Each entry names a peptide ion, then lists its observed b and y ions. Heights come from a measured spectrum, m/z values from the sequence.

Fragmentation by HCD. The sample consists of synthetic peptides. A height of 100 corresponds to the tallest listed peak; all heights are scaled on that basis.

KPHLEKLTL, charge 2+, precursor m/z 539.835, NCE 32
m=132.102 i=29 [y1]
m=226.155 i=97 [b2]
m=233.150 i=100 [y2]
m=423.763 i=24 [b7 2+]
m=427.261 i=70 [y7 2+]
m=474.287 i=11 [b8 2+]
m=475.787 i=57 [y8 2+]
m=476.298 i=19 [b4]
m=603.371 i=40 [y5]
m=605.341 i=26 [b5]
m=716.455 i=13 [y6]
m=733.436 i=15 [b6]
m=846.520 i=31 [b7]
m=853.514 i=69 [y7]
m=950.567 i=22 [y8]

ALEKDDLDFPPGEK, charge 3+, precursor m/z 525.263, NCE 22
m=147.113 i=2 [y1]
m=185.128 i=18 [b2]
m=264.145 i=41 [y5 2+]
m=314.171 i=2 [b3]
m=333.177 i=1 [y3]
m=336.664 i=2 [b6 2+]
m=337.679 i=18 [y6 2+]
m=395.193 i=3 [y7 2+]
m=430.230 i=29 [y4]
m=442.266 i=1 [b4]
m=450.719 i=19 [b8 2+]
m=524.253 i=8 [b9 2+]
m=527.282 i=100 [y5]
m=557.293 i=1 [b5]
m=572.780 i=2 [b10 2+]
m=621.306 i=1 [b11 2+]
m=630.809 i=3 [y11 2+]
m=672.320 i=15 [b6]
m=674.351 i=78 [y6]
m=695.330 i=42 [y12 2+]
m=751.872 i=6 [y13 2+]
m=785.404 i=10 [b7]
m=789.378 i=15 [y7]
m=900.431 i=54 [b8]
m=1047.499 i=13 [b9]
m=1132.516 i=1 [y10]

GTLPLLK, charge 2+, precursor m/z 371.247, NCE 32
m=147.113 i=28 [y1]
m=159.076 i=20 [b2]
m=235.670 i=15 [y4 2+]
m=260.197 i=65 [y2]
m=272.160 i=1 [b3]
m=292.213 i=2 [y5 2+]
m=369.213 i=1 [b4]
m=373.281 i=18 [y3]
m=470.334 i=100 [y4]
m=482.297 i=1 [b5]
m=583.418 i=23 [y5]

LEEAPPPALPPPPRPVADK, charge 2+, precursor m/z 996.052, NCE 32
m=147.113 i=1 [y1]
m=243.134 i=10 [b2]
m=333.177 i=1 [y3]
m=372.177 i=8 [b3]
m=443.214 i=4 [b4]
m=488.782 i=1 [y9 2+]
m=529.298 i=1 [y5]
m=537.309 i=9 [y10 2+]
m=540.266 i=4 [b5]
m=593.851 i=1 [y11 2+]
m=637.319 i=2 [b6]
m=677.896 i=4 [y13 2+]
m=726.422 i=33 [y14 2+]
m=734.372 i=1 [b7]
m=774.948 i=72 [y15 2+]
m=782.452 i=1 [y7]
m=805.409 i=3 [b8]
m=810.467 i=2 [y16 2+]
m=874.988 i=1 [y17 2+]
m=879.505 i=4 [y8]
m=918.493 i=8 [b9]
m=976.557 i=10 [y9]
m=1015.546 i=1 [b10]
m=1073.610 i=100 [y10]
m=1186.694 i=7 [y11]
m=1257.731 i=3 [y12]
m=1354.784 i=18 [y13]
m=1451.837 i=26 [y14]
m=1462.805 i=1 [b14]
m=1548.890 i=18 [y15]
m=1619.927 i=1 [y16]
m=1748.969 i=1 [y17]

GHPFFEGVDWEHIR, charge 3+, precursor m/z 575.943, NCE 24
m=175.119 i=3 [y1]
m=195.088 i=61 [b2]
m=213.135 i=1 [y3 2+]
m=277.656 i=1 [y4 2+]
m=288.203 i=2 [y2]
m=292.140 i=1 [b3]
m=370.696 i=5 [y5 2+]
m=386.674 i=1 [b7 2+]
m=425.262 i=5 [y3]
m=428.209 i=6 [y6 2+]
m=436.208 i=1 [b8 2+]
m=439.209 i=1 [b4]
m=477.743 i=1 [y7 2+]
m=493.722 i=1 [b9 2+]
m=506.254 i=2 [y8 2+]
m=554.305 i=6 [y4]
m=570.775 i=1 [y9 2+]
m=586.277 i=1 [b5]
m=586.762 i=1 [b10 2+]
m=644.309 i=5 [y10 2+]
m=651.283 i=1 [b11 2+]
m=715.320 i=2 [b6]
m=717.844 i=5 [y11 2+]
m=719.812 i=1 [b12 2+]
m=740.384 i=7 [y5]
m=766.370 i=100 [y12 2+]
m=772.341 i=6 [b7]
m=776.354 i=1 [b13 2+]
m=855.411 i=12 [y6]
m=871.410 i=2 [b8]
m=954.479 i=1 [y7]
m=986.437 i=4 [b9]
m=1011.501 i=5 [y8]
m=1140.543 i=2 [y9]
m=1172.516 i=1 [b10]
m=1287.612 i=4 [y10]
m=1301.559 i=1 [b11]
m=1434.680 i=1 [y11]

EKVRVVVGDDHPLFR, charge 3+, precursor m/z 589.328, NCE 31
m=175.119 i=13 [y1]
m=266.666 i=10 [y4 2+]
m=322.187 i=4 [y2]
m=335.195 i=16 [y5 2+]
m=356.229 i=1 [b6 2+]
m=392.709 i=22 [y6 2+]
m=405.763 i=1 [b7 2+]
m=435.271 i=5 [y3]
m=450.222 i=3 [y7 2+]
m=478.733 i=6 [y8 2+]
m=491.788 i=1 [b9 2+]
m=528.267 i=3 [y9 2+]
m=532.324 i=100 [y4]
m=549.301 i=4 [b10 2+]
m=612.383 i=2 [b5]
m=617.831 i=27 [b11 2+]
m=666.357 i=2 [b12 2+]
m=669.383 i=6 [y5]
m=705.386 i=2 [y12 2+]
m=711.451 i=3 [b6]
m=722.899 i=3 [b13 2+]
m=754.920 i=5 [y13 2+]
m=784.410 i=2 [y6]
m=796.433 i=3 [b14 2+]
m=810.520 i=4 [b7]
m=956.458 i=6 [y8]
m=982.568 i=14 [b9]
m=1055.527 i=3 [y9]
m=1097.595 i=20 [b10]
m=1234.654 i=3 [b11]

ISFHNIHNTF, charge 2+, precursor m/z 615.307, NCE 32
m=166.086 i=100 [y1]
m=201.123 i=15 [b2]
m=267.134 i=17 [y2]
m=425.222 i=20 [b7 2+]
m=441.714 i=12 [y7 2+]
m=482.243 i=36 [b8 2+]
m=485.251 i=7 [b4]
m=515.249 i=12 [y8 2+]
m=518.236 i=19 [y4]
m=532.767 i=75 [b9 2+]
m=558.765 i=19 [y9 2+]
m=599.294 i=26 [b5]
m=712.378 i=23 [b6]
m=745.363 i=14 [y6]
m=849.437 i=14 [b7]
m=882.422 i=17 [y7]
m=963.480 i=4 [b8]
m=1029.490 i=6 [y8]
m=1064.527 i=10 [b9]
m=1116.522 i=9 [y9]

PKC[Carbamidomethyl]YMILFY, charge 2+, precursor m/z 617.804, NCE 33
m=182.081 i=90 [y1]
m=226.155 i=19 [b2]
m=329.150 i=99 [y2]
m=386.186 i=11 [b3]
m=397.190 i=10 [b6 2+]
m=549.249 i=12 [b4]
m=680.289 i=40 [b5]
m=793.374 i=100 [b6]
m=906.458 i=85 [b7]
m=1053.526 i=26 [b8]

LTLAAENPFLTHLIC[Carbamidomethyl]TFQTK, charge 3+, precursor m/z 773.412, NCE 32
m=147.113 i=6 [y1]
m=215.139 i=60 [b2]
m=248.160 i=23 [y2]
m=328.223 i=8 [b3]
m=376.219 i=7 [y3]
m=399.260 i=11 [b4]
m=470.297 i=3 [b5]
m=523.287 i=11 [y4]
m=574.300 i=3 [y9 2+]
m=624.335 i=13 [y5]
m=624.824 i=9 [y10 2+]
m=681.366 i=8 [y11 2+]
m=754.900 i=7 [y12 2+]
m=784.366 i=29 [y6]
m=803.427 i=100 [y13 2+]
m=860.448 i=37 [y14 2+]
m=897.450 i=24 [y7]
m=924.969 i=28 [y15 2+]
m=960.488 i=60 [y16 2+]
m=996.006 i=74 [y17 2+]
m=1010.534 i=23 [y8]
m=1052.548 i=33 [y18 2+]
m=1103.072 i=10 [y19 2+]
m=1147.593 i=28 [y9]
m=1248.641 i=37 [y10]
m=1361.725 i=13 [y11]
m=1508.793 i=7 [y12]
m=1605.846 i=16 [y13]

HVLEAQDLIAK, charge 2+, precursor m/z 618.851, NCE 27
m=147.113 i=5 [y1]
m=218.150 i=15 [y2]
m=237.135 i=62 [b2]
m=331.234 i=4 [y3]
m=350.219 i=7 [b3]
m=397.196 i=3 [b7 2+]
m=444.318 i=7 [y4]
m=453.738 i=5 [b8 2+]
m=479.261 i=6 [b4]
m=510.280 i=2 [b9 2+]
m=550.298 i=3 [b5]
m=559.345 i=2 [y5]
m=678.357 i=2 [b6]
m=687.404 i=3 [y6]
m=758.441 i=10 [y7]
m=793.384 i=16 [b7]
m=887.483 i=18 [y8]
m=906.468 i=17 [b8]
m=1000.567 i=100 [y9]
m=1019.552 i=12 [b9]
m=1090.589 i=6 [b10]
m=1099.636 i=20 [y10]